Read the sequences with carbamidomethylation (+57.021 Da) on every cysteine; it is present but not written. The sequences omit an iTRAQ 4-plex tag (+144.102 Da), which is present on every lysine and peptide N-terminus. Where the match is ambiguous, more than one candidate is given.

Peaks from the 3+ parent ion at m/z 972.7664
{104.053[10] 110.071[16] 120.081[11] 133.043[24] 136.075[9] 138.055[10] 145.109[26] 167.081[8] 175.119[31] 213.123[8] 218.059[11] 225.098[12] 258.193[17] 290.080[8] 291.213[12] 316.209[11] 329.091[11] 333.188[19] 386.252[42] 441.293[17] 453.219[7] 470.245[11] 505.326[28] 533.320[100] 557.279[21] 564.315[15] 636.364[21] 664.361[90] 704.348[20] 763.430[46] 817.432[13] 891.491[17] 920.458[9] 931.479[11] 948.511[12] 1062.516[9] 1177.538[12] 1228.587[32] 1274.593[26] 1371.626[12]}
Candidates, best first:
- LQFMVQGCENMCPS(+27.99)MNLFSHGTR - probable
Mods: formylation on S14; Elemental formula: C119[13C]3H190N35[15N]O37S5; Calculated monoisotopic mass: 2915.2767 Da; Error: +0.2 ppm; Intensity explained: 81%; Cleavages seen: 17 of 22; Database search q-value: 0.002; From protein: Acrosomal protein SP-10 (Acrv1, P50289); Residues the ladder does not order: C8-C12, G21-T22
Interpreted peaks:
104.053 M immonium
110.071 H immonium
120.081 F immonium
133.043 C(cam) immonium
145.109 tag ion
175.119 y1
218.059 int GC
225.098 int SH
258.193 b1
290.080 int CE
333.188 y3
386.252 b2
453.219 y4-NH3
470.245 y4
505.326 a3
533.320 b3
557.279 y5
636.364 a4
664.361 b4
704.348 y6
763.430 b5
817.432 y7
891.491 b6
931.479 y8
948.511 b7
1062.516 y9
1177.538 y10
1274.593 y11

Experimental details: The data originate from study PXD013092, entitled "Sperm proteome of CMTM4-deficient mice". Material from Mus musculus was analysed. Sample conditions: material: sperm; itraq mix: Cmtm4 knockout and wild type. Digest: trypsin. Run on Q Exactive.